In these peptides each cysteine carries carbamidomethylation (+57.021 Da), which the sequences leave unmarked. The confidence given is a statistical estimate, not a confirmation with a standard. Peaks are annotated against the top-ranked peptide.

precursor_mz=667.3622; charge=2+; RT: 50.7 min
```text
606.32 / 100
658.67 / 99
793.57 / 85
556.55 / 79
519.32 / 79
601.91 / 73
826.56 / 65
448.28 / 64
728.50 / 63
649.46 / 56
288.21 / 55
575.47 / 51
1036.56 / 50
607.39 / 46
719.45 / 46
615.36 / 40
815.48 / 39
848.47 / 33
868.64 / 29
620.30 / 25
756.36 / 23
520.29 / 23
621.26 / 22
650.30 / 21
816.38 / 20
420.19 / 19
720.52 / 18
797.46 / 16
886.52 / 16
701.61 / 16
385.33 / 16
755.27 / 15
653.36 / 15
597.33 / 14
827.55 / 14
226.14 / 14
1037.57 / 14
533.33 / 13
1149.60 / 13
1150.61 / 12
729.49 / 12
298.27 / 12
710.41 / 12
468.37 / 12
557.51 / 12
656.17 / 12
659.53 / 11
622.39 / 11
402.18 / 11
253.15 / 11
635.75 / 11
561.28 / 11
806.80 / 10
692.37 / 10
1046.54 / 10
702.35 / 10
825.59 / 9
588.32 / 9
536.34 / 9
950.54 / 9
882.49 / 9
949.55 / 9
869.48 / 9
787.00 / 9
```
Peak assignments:
| m/z | ion |
|---|---|
| 288.21 | y2 |
| 448.28 | y3 |
| 519.32 | y4 |
| 606.32 | y5 |
| 719.45 | y6 |
| 848.47 | y7 |
| 949.55 | y8 |
| 1036.56 | y9 |
| 1149.60 | y10 |
| 575.47 | y10 2+ |
| 298.27 | b3 |
| 385.33 | b4 |
| 615.36 | b6 |
| 728.50 | b7 |
| 815.48 | b8 |
| 886.52 | b9 |
| 1046.54 | b10 |
| 601.91 | b11 2+ |
| 588.32 | y5-H2O |
| 702.35 | y6-NH3 |
| 468.37 | b5-H2O |
| 597.33 | b6-H2O |
| 710.41 | b7-H2O |
| 797.46 | b8-H2O |
| 658.67 | parent-H2O 2+ |
| 520.29 | y4 isotope |
| 607.39 | y5 isotope |
| 720.52 | y6 isotope |
| 729.49 | b7 isotope |
| 816.38 | b8 isotope |
| 1037.57 | y9 isotope |
Proposed sequence: AIISTELSACRL (0.99)
Calculated mass: 1332.7071 Da
Error: +2.0 ppm
Explained intensity: 61%
Bond coverage: 10 of 11
Protein match: ATP phosphoribosyltransferase (hisG, U1EUQ0)
Taxon: Cutibacterium granulosum
Measured neutral mass: 1332.710 Da

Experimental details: Derived from Cutibacterium granulosum DSM 20700. Protein digestion was performed with trypsin. Instrument: Orbitrap Fusion Lumos; fragmentation: CID. Low-resolution MS/MS; allow 0.5 m/z on fragment masses.